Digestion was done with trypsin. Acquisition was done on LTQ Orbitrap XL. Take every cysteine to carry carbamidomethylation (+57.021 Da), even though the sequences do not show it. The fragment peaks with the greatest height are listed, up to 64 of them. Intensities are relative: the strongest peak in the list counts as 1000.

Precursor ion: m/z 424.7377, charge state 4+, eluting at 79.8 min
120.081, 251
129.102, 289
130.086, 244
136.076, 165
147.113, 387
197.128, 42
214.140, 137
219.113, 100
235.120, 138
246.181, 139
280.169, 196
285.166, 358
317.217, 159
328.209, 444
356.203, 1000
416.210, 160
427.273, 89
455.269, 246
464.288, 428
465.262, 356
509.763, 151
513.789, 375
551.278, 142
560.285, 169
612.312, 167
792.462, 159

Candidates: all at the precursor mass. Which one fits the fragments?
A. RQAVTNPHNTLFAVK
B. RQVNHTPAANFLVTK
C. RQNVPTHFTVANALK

The peptide is RQAVTNPHNTLFAVK (A). Matched b and y ion counts: 12 for A, 3 for B and 2 for C.

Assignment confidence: 99%
Peak identities: 147.113 [y1+]; 246.181 [y2+]; 317.217 [y3+]; 464.288 [y4+]; 792.462 [y7+]; 465.262 [y8++]; 513.789 [y9++]; 285.166 [b2+]; 356.203 [b3+]; 455.269 [b4+]; 509.763 [b9++]; 560.285 [b10++]; 129.102 [y1-H2O+]; 130.086 [y1-NH3+]; 551.278 [b10-H2O++]; 328.209 [a3+]; 219.113 [FA internal]; 235.120 [PH internal]; 120.081 [imm F]